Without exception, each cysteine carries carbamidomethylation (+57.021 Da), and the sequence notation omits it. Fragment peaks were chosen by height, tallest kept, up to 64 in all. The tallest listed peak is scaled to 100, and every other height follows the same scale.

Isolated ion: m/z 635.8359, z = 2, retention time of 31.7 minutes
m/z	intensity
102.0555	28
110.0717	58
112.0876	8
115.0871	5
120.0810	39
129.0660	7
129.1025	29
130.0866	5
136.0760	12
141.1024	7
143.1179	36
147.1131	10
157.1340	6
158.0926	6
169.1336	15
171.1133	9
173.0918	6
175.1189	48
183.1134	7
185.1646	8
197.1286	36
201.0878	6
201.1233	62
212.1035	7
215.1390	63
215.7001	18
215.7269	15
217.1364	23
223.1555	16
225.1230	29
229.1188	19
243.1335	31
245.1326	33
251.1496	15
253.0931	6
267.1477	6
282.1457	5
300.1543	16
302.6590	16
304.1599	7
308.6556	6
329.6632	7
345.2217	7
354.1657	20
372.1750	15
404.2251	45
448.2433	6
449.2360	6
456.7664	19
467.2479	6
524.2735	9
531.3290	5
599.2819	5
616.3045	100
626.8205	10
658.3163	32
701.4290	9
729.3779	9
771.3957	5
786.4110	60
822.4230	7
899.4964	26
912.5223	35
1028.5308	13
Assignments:
102.0555  a1
112.0876  imm R-NH3
143.1179  internal IG-CO
158.0926  y1-NH3
171.1133  internal IG
173.0918  internal AT
175.1189  y1
215.1390  a2
225.1230  b2-H2O
243.1335  b2
282.1457  internal EIG-H2O
300.1543  internal EIG
308.6556  y6++
354.1657  b3-H2O
372.1750  b3
404.2251  y4
467.2479  b4-H2O
524.2735  b5-H2O
599.2819  y6-NH3
616.3045  y6
786.4110  y8
899.4964  y9
1028.5308  y10
Interpretation: EIEIGIPDATGR
ID confidence: secure
Close rivals: n/a
Formula: C54H91N15O20 | Calculated mass: 1269.6565 Da | Intensity explained: 47% | Source protein: vesicle-fusing ATPase (EmuJ_000471600, A0A068XZ47) | Residues the ladder does not order: E1-I2, G5-I6, P7-D8, A9-G11

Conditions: The sample was obtained from Echinococcus multilocularis. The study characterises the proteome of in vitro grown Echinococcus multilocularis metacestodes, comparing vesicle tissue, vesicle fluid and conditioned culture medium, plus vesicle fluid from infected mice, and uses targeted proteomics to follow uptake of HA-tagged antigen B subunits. Sample details: material: metacestode vesicle tissue; method: nanoLC C18, Q Exactive, data-dependent label-free. The digesting enzyme was trypsin. The spectra were recorded with HCD fragmentation.